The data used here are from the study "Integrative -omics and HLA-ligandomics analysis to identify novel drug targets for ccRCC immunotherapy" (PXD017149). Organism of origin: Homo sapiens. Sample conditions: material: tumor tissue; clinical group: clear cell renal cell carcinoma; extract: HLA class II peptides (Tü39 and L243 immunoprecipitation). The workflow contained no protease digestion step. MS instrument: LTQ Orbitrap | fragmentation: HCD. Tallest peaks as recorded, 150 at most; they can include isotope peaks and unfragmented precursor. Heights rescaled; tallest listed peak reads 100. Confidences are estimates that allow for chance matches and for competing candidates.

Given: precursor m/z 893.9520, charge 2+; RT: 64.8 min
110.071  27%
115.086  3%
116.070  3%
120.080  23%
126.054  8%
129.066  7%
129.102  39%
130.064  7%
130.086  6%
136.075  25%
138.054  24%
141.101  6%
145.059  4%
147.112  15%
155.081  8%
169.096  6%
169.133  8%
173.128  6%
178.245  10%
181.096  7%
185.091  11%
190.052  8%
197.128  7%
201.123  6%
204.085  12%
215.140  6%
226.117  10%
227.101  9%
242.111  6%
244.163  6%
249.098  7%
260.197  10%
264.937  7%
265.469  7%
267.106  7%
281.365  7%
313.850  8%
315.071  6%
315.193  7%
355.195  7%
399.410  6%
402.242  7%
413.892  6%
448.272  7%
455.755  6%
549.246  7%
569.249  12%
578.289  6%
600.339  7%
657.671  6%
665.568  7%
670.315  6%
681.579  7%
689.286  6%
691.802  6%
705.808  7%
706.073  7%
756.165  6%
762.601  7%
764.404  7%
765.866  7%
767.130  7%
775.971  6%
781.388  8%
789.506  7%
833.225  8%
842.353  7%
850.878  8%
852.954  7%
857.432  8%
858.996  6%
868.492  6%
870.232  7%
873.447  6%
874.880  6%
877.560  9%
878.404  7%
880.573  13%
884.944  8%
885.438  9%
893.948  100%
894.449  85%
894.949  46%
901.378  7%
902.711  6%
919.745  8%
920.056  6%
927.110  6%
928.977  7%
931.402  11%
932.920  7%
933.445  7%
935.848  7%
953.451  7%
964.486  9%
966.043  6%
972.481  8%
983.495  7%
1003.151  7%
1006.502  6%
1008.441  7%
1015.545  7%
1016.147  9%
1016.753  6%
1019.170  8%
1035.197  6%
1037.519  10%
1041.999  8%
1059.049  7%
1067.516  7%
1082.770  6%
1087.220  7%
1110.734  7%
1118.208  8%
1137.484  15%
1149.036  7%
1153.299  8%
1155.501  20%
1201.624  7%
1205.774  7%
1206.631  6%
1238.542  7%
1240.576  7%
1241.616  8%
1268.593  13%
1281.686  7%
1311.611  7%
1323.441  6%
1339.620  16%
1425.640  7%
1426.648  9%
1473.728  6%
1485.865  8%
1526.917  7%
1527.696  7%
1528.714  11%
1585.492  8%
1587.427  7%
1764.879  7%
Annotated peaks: 893.948 precursor++, 894.449 precursor++ iso1, 894.949 precursor++ iso2, 129.102 y1-H2O, 120.080 Imm-F, 1155.501 b10, 1339.620 b12, 147.112 y1, 1137.484 b10-H2O, 1268.593 b11, 569.249 b10-H2O++, 260.197 y2, 1426.648 b13, 885.438 precursor-H2O++ iso1, 884.944 precursor-H2O++, 781.388 y14-NH3++, 448.272 y4, 181.096 a2, 1527.696 b14, 130.086 y1-NH3, 670.315 b12++
Plausible peptides: {"[Gln->pyro-Glu]-QPPEFRNESSLASTLK": "probable, 90%"}
Molecular formula: C78H123N21O27
Calculated monoisotopic mass: 1785.8897 Da
Precursor error: -0.2 ppm
Explained intensity: 34%
Protein match: Vacuolar ATPase assembly integral membrane protein VMA21 (VMA21, Q3ZAQ7)
Residues: 13-28
Organism: Homo sapiens